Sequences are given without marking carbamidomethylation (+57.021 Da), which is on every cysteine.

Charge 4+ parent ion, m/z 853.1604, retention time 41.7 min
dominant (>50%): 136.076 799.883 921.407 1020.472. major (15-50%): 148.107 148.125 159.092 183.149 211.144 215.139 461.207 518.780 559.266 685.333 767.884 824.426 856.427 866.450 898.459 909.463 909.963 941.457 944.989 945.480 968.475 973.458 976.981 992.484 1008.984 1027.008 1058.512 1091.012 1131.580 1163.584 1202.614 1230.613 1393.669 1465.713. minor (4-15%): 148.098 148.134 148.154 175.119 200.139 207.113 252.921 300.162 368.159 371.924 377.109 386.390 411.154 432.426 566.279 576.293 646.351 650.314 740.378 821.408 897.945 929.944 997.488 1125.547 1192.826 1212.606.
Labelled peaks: y1 at 175.119, y9++ at 518.780, y10++ at 576.293, y12++ at 685.333, y14++ at 799.883, y15++ at 856.427, y16++ at 929.944, y17++ at 973.458, y18++ at 1008.984, b8 at 921.407, b8++ at 461.207, b9 at 1020.472, b10++ at 559.266, b11 at 1230.613, b12 at 1393.669, y14-CH4SO++ at 767.884, y15-CH4SO++ at 824.426, y16-CH4SO++ at 897.945, y17-CH4SO++ at 941.457, y18-CH4SO++ at 976.981, b11-H2O at 1212.606, a9 at 992.484, a11 at 1202.614, immonium Y at 136.076
Match: SENAYRAEVPLYASM[+15.9949]LTQAM[+15.9949]DYDRIVAGSR 0.90
PTMs: oxidation on M15 and oxidation on M20 | Precursor error: +1.4 ppm | Protein: Antigen 43 (flu, P39180) | Species: Escherichia coli | Observed mass: 3408.612 Da | Order taken from the database: S1-E8, T17-Q18, A19-M20, Y22-S29

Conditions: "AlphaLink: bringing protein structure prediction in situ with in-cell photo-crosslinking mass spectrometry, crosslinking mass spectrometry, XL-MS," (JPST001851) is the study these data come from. The sample derives from Escherichia coli. Recorded for this sample: run type: fraction series; strain: K12; material: cells; treatment: photo-leucine labelling and in-cell UV crosslinking; dose: 0.75 mM photo-leucine; time: 22 h growth; medium: M9 minimal medium with 0.2% glucose; extract: membrane fraction, crosslinked peptides enriched by SCX and SEC; fraction: SCX18_SEC6. Digestion: trypsin. The peptides were measured on Orbitrap Fusion Lumos.